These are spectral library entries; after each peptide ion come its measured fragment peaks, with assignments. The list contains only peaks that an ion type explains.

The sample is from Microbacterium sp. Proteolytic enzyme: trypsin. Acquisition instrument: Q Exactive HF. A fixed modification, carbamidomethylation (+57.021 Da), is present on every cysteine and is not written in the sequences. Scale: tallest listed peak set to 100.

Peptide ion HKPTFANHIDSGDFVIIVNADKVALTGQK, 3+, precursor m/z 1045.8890
227.18	3	internal-II
248.15	45	b2-H2O
258.15	8	y2-NH3
266.16	100	b2
275.17	3	y2
332.19	17	y3
433.24	22	y4
531.26	4	internal-PTFAN
546.32	14	y5
617.36	22	y6
668.32	9	internal-PTFANH
699.40	3	y7-NH3
716.43	13	y7
784.37	4	b14++
796.42	4	b7
833.90	8	b15++
844.53	20	y8
890.44	7	b16++
933.46	2	b8
946.98	3	b17++
959.56	18	y9
1030.60	16	y10
1127.61	8	y11-NH3
1144.63	51	y11
1161.59	7	b10
1226.67	6	y12-NH3
1243.70	50	y12
1339.77	7	y13-NH3
1356.79	36	y13
1420.67	3	b13
1469.87	26	y14
1568.95	3	y15
1666.78	6	b15
1716.02	6	y16
1893.00	2	b17
1975.07	3	y19
Conf.: 99%